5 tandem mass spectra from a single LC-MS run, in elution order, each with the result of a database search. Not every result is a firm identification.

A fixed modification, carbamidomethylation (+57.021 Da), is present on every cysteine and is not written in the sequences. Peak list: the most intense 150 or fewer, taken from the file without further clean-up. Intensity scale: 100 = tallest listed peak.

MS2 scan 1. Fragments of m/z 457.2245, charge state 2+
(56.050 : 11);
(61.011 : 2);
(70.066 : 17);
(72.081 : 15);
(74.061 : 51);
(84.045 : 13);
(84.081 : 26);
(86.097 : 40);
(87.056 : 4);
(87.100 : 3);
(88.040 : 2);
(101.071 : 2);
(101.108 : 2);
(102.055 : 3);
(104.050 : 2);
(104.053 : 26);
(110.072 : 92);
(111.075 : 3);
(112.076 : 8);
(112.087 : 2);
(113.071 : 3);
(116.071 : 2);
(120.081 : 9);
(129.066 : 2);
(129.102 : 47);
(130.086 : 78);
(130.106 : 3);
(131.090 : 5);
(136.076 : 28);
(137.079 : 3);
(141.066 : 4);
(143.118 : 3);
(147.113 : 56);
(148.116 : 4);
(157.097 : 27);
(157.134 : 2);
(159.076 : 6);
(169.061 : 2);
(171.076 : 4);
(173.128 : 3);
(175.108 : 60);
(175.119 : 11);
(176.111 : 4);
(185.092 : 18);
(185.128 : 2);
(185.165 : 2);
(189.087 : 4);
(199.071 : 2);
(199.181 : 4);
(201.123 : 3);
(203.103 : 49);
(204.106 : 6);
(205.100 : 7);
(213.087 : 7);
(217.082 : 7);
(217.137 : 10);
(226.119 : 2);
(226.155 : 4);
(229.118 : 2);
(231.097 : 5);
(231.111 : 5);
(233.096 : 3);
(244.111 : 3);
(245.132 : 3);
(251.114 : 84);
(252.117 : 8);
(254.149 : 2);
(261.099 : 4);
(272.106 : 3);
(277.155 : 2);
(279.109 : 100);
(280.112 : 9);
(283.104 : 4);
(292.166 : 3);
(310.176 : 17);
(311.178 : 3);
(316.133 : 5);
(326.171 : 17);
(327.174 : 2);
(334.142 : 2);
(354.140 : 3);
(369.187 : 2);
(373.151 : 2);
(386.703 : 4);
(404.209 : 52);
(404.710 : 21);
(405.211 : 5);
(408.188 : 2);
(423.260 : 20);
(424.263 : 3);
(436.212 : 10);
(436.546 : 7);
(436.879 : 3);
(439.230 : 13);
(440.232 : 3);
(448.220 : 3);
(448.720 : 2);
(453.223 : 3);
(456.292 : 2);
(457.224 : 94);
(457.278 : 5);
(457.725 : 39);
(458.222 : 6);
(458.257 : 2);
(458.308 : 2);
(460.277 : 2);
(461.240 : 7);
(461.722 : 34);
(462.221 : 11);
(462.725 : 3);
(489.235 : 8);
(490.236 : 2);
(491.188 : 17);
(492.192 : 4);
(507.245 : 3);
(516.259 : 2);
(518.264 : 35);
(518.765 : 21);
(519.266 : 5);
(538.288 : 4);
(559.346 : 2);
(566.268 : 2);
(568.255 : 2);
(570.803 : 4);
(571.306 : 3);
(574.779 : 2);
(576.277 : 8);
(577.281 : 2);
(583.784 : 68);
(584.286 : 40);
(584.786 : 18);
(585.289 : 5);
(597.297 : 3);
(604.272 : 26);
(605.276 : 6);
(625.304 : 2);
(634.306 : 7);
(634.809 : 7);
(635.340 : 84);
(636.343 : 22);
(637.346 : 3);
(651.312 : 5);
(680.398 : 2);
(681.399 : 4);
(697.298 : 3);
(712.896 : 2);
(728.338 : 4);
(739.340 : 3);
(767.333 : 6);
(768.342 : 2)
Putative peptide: not identified

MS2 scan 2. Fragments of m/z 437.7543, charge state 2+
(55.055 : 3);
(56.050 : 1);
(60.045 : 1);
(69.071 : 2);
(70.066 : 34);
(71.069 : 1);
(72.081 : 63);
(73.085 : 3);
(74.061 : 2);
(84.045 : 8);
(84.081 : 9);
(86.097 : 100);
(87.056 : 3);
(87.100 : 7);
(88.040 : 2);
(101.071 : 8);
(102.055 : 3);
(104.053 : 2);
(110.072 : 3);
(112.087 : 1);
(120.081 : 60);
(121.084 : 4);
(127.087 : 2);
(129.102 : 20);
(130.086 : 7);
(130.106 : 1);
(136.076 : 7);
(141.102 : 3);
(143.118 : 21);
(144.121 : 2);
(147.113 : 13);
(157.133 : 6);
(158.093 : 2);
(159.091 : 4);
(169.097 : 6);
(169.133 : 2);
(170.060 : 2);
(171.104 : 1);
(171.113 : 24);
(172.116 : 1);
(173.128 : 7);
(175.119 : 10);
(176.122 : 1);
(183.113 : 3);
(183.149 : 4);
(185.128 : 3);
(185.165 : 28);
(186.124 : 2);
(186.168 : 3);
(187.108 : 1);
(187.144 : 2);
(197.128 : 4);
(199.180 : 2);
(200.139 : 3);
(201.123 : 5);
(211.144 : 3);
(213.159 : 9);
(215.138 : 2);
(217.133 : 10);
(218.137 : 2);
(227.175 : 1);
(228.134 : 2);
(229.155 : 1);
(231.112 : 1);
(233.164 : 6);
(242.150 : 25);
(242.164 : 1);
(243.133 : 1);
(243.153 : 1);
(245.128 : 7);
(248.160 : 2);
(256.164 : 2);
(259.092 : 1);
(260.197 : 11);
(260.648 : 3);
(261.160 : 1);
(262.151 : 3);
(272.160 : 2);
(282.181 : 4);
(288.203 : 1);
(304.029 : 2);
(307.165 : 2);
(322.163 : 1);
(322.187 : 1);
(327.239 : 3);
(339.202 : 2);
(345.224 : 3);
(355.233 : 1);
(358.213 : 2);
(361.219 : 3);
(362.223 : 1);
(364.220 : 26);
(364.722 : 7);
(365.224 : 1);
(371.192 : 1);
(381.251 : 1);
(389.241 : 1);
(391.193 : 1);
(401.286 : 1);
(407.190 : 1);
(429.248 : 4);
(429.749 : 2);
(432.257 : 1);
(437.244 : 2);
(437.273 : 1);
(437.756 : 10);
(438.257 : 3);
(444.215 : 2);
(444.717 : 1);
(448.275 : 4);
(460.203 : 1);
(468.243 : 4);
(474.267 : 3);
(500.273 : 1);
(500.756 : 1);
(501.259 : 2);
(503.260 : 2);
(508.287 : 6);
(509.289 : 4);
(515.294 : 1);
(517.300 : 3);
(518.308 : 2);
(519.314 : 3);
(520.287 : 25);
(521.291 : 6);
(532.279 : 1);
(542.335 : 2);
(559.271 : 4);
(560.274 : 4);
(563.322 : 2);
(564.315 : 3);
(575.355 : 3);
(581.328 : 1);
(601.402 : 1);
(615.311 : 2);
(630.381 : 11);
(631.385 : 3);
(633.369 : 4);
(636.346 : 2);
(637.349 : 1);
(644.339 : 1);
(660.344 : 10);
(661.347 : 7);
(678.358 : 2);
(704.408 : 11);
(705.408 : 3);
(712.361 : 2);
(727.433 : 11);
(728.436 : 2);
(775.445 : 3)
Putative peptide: FPLQELK (confidence 95%)
Fragment matches: 86.097 [L/I immonium] | 120.081 [F immonium] | 70.066 [P immonium] | 364.220 [y6++] | 129.102 [y1-H2O] | 147.113 [y1] | 727.433 [y6] | 630.381 [y5] | 260.197 [y2] | 217.133 [a2] | 437.756 [parent++] | 84.081 [K-NH3 immonium] | 101.071 [Q immonium] | 84.045 [E-H2O immonium] | 87.100 [L/I immonium isotope] | 364.722 [y6++ isotope] | 130.086 [y1-NH3] | 245.128 [b2] | 121.084 [F immonium isotope] | 468.243 [PLQE internal] | 102.055 [E immonium] | 438.257 [parent++ isotope] | 517.300 [y4] | 631.385 [y5 isotope] | 339.202 [PLQ internal] | 728.436 [y6 isotope] | 615.311 [b5] | 358.213 [b3] | 218.137 [a2 isotope] | 518.308 [y4 isotope] | 581.328 [PLQEL internal] | 365.224 [y6++ 2nd isotope] | 71.069 [P immonium isotope] | 389.241 [y3] | 500.273 [y4-NH3] | 371.192 [LQE internal] | 130.106 [y1-H2O isotope]

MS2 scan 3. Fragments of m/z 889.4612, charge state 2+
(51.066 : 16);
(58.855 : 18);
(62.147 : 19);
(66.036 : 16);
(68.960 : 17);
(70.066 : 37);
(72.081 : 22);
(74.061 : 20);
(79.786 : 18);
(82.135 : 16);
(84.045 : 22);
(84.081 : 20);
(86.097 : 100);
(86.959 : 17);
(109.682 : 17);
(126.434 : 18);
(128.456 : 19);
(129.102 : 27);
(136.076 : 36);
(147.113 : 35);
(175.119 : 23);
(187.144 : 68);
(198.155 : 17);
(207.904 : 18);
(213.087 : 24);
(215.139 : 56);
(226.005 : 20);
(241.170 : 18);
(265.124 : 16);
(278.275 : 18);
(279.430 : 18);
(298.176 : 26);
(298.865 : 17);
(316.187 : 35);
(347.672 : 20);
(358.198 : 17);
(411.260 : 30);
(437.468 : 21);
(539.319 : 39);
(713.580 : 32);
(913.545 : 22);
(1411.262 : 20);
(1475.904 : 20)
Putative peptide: not identified

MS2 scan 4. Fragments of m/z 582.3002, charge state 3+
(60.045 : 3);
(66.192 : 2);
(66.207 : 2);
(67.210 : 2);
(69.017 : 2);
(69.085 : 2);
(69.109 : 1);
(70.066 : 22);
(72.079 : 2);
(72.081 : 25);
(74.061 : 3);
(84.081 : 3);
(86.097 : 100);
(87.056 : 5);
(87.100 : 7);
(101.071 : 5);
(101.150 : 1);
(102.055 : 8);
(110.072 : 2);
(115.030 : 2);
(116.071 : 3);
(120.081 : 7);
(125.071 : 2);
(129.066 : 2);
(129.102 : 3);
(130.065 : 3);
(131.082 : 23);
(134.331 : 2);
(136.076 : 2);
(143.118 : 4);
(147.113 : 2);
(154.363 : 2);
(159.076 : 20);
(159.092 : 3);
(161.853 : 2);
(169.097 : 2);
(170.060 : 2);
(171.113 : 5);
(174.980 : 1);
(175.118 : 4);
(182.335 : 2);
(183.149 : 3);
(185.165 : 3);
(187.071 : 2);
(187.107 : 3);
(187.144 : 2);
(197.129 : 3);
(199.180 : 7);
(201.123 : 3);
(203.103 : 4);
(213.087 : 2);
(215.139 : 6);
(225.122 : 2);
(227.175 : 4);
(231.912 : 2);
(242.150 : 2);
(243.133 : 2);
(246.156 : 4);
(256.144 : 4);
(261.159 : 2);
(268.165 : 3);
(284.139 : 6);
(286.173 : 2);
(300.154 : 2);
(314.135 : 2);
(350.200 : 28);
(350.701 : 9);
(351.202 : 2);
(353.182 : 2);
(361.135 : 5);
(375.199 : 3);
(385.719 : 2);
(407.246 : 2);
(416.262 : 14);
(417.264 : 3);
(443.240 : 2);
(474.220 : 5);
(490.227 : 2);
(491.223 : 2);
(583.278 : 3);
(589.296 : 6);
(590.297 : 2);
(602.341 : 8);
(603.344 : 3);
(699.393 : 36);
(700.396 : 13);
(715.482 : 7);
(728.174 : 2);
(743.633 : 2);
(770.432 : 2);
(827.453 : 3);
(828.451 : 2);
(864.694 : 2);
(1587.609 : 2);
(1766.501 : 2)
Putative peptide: none found

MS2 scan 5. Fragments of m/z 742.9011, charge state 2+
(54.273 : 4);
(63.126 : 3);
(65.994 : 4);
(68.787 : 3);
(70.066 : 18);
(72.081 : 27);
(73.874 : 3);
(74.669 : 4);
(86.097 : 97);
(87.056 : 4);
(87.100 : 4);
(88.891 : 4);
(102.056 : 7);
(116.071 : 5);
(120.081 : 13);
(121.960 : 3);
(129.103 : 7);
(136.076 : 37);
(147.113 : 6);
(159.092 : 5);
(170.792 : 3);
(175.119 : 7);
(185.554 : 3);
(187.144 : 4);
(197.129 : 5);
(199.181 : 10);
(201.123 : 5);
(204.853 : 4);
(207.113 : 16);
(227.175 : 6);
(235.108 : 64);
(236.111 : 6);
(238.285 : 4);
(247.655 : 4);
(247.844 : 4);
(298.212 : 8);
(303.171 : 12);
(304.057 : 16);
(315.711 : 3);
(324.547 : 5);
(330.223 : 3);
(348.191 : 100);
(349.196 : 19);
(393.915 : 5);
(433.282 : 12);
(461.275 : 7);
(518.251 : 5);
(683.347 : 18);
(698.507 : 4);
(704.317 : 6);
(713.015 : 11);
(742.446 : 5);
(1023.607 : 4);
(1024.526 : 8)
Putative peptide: unknown

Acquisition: Biological source: Cryptococcus neoformans VNI. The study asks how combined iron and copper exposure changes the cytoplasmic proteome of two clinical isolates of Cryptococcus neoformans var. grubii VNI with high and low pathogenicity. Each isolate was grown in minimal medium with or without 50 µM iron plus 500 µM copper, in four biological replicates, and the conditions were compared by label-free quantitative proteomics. Sample details: strain: clinical isolate 2807 (VNI); material: cytoplasmic protein extract of yeast cells; medium: minimal medium. Proteolysis: trypsin. Acquired on Q Exactive HF.